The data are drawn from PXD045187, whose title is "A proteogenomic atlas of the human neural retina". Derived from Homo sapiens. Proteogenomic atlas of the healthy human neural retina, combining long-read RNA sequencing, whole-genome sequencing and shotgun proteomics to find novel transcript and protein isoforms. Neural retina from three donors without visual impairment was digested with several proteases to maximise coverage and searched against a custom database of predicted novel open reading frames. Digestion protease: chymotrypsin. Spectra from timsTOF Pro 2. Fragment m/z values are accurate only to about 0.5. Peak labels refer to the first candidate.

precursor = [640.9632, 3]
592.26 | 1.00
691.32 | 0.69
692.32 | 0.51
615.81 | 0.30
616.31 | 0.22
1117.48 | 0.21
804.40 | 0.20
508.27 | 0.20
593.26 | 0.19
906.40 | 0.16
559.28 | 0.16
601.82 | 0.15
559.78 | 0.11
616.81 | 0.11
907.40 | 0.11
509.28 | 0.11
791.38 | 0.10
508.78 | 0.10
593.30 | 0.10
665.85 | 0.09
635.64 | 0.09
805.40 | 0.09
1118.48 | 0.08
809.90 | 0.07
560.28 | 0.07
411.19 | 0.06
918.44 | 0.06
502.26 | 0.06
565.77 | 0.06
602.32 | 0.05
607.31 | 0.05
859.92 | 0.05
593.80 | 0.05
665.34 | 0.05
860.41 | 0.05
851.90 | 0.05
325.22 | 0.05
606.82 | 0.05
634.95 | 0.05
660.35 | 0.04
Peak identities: 592.26: y5, 691.32: y6, 804.40: y7, 918.44: y8, 508.27: y9++, 565.77: y10++, 859.92: y15++, 660.35: b6, 791.38: b7, 906.40: b8, 502.26: b9++, 1117.48: b10, 559.28: b10++, 615.81: b11++, 665.34: b12++, 606.82: b11-H2O++, 634.95: precursor-H2O+++, 593.26: y5 13C, 805.40: y7 13C, 907.40: b8 13C, 1118.48: b10 13C
Best hit: DSTSRIMDPNIVGSEHY
Reliability: secure
Alternatives: none close
Mods: none; Calculated mass: 1919.8683 Da; Explained intensity: 65%; Backbone bonds with an ion: 8 of 16; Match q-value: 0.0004; From protein: ATP synthase F(1) complex subunit beta, mitochondrial (ATP5F1B, P06576); Protein's organism: Homo sapiens; Observed mass: 1919.868 Da; Residues the ladder does not order: D1-S2, T3-I6, G13-Y17